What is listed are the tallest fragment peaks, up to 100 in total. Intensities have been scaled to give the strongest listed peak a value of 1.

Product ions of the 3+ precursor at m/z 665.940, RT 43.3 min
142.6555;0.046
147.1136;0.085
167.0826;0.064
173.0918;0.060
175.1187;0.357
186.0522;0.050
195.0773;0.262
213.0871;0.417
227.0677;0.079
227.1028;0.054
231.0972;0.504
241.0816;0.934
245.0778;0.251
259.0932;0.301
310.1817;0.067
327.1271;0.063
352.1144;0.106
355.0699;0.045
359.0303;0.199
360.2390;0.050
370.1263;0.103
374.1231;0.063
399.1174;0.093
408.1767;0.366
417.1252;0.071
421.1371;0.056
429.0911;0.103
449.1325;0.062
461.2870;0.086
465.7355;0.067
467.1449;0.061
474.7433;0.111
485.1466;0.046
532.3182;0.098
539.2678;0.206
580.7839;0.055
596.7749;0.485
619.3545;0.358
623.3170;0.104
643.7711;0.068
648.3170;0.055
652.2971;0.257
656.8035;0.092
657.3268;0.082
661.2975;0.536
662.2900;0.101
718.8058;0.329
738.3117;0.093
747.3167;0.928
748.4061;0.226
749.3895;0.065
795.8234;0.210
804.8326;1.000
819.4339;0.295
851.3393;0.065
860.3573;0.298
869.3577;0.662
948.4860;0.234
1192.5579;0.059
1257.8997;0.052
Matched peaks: 173.0918 (AT internal) | 175.1187 (y1) | 227.0677 (ED-H2O internal) | 231.0972 (a2) | 241.0816 (b2-H2O) | 245.0778 (ED internal) | 259.0932 (b2) | 310.1817 (y6^2) | 360.2390 (y3) | 370.1263 (b3-H2O) | 374.1231 (EED internal) | 417.1252 (EDGD internal) | 461.2870 (y4) | 465.7355 (y9-H2O^2) | 474.7433 (y9^2) | 485.1466 (b4-H2O) | 532.3182 (y5) | 539.2678 (y10^2) | 596.7749 (y11^2) | 619.3545 (y6) | 652.2971 (y12-H2O^2) | 661.2975 (y12^2) | 718.8058 (y13^2) | 738.3117 (y14-H2O^2) | 747.3167 (y14^2) | 748.4061 (y7) | 795.8234 (y15-H2O^2) | 804.8326 (y15^2) | 819.4339 (y8) | 860.3573 (y16-H2O^2) | 869.3577 (y16^2) | 948.4860 (y9) | 1192.5579 (y11)
Candidate peptides: {"EEEDGDEDEEAESATGKR": "99%"}
PTMs: none; Chemical formula: C76H118N22O41; Calculated mass: 1994.7825 Da; Matched intensity: 77%; Bonds covered: 15 of 17; Taxon: Homo sapiens

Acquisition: Source organism: Homo sapiens. Sample details: material: glioblastoma cell line cells. Fragmentation type: HCD.